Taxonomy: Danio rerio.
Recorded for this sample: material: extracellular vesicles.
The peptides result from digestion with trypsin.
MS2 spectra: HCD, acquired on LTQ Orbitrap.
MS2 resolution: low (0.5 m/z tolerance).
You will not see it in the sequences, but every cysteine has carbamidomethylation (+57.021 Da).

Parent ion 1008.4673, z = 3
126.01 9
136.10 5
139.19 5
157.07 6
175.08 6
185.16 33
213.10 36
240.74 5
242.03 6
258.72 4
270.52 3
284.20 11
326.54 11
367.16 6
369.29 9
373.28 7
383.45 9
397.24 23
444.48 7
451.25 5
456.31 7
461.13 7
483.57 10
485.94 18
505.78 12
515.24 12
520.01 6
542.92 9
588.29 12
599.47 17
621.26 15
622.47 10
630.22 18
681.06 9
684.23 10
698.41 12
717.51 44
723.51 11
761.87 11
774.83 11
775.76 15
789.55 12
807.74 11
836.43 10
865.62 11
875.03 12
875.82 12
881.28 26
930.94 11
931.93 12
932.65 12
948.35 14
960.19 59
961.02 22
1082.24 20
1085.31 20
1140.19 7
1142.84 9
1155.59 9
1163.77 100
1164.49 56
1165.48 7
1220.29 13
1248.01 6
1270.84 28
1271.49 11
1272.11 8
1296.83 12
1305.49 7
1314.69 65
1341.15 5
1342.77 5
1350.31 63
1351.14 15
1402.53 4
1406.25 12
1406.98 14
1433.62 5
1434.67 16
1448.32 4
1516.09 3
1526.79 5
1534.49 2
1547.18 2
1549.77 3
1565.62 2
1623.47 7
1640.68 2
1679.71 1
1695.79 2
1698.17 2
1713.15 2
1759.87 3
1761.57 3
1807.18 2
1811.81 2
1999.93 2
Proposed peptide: LVIASTLYEDGTPDDGEYNPQDDRPSR
Match probability: 99%
Mods: none | Monoisotopic mass: 3022.3792 Da | Mass error: +0.3 ppm | Explained intensity: 43% | Backbone bonds with an ion: 18 of 26 | Species: Danio rerio | Measured neutral mass: 3022.380 Da
Peak labels:
175.08 y1
515.24 y4
630.22 y5
373.28 y6++
485.94 y8++
542.92 y9++
1433.62 y12
717.51 y12++
774.83 y13++
881.28 y15++
621.26 y16+++
960.19 y17++
1082.24 y19++
1163.77 y20++
1220.29 y21++
1270.84 y22++
1406.25 y25++
213.10 b2
397.24 b4
698.41 b7
681.06 b13++
1140.19 b21++
157.07 y1-H2O
1342.77 b13-H2O
185.16 a2
369.29 a4
456.31 a5
136.10 imm Y